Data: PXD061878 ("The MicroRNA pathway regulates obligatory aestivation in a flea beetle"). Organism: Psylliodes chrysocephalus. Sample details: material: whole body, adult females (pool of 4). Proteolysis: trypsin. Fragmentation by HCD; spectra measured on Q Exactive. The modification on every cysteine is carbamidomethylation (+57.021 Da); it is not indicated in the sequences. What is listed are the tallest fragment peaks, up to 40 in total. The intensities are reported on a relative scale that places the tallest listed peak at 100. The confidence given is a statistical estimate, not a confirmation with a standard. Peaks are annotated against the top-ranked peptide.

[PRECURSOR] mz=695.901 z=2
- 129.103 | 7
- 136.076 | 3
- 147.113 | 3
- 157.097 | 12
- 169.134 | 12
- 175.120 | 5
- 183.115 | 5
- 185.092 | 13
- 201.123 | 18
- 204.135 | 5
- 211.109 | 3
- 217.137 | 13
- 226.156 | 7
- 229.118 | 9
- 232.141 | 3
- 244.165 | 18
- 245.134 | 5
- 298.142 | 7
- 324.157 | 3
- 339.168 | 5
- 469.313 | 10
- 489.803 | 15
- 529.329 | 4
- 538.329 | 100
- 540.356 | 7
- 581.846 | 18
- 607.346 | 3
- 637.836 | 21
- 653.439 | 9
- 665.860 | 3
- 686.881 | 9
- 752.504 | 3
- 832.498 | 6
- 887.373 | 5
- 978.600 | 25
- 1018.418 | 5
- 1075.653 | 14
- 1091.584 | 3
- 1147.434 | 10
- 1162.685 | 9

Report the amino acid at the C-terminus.
Lysine, K.

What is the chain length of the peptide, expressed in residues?
The peptide has 13 residues.

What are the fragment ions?
147.113 is y1, 244.165 is y2, 469.313 is y4, 540.356 is y5, 653.439 is y6, 752.504 is y7, 978.600 is y9, 489.803 is y9++, 1075.653 is y10, 538.329 is y10++, 1162.685 is y11, 581.846 is y11++, 229.118 is b2, 129.103 is y1-H2O, 226.156 is y2-H2O, 529.329 is y10-H2O++, 211.109 is b2-H2O, 298.142 is b3-H2O, 201.123 is a2, 157.097 is internal SP-CO, 185.092 is internal SP, 324.157 is internal PPE, 607.346 is internal PPEVIA

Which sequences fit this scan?
EVSPPEVIAPKPK
Assignment confidence: very strong, 99%